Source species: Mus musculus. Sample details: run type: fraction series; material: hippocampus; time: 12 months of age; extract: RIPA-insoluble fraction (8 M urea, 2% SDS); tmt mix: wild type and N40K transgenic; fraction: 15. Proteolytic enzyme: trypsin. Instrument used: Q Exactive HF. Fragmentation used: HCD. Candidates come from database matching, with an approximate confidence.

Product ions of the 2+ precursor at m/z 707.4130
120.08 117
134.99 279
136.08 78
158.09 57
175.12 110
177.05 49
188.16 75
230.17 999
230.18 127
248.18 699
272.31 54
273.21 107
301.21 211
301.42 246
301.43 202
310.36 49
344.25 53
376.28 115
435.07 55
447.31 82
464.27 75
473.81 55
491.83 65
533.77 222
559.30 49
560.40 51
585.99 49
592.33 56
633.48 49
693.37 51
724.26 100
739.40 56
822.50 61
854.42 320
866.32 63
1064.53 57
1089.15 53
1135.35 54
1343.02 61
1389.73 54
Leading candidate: (tmt)-AYQFDIAK(tmt), almost certain
Monoisotopic mass: 1412.8069 Da
Precursor error: +3.2 ppm
Backbone bonds with an ion: 7 of 7
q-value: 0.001
Protein: Roundabout homolog 2 (Robo2, Q7TPD3)
Residues: 1178-1185
Observed mass: 1412.811 Da
Identified fragments: 376.28 (y1), 447.31 (y2), 560.40 (y3), 822.50 (y5), 301.21 (b1), 464.27 (b2), 592.33 (b3), 739.40 (b4), 854.42 (b5), 273.21 (a1), 120.08 (immonium F), 136.08 (immonium Y), 230.17 (whole tag)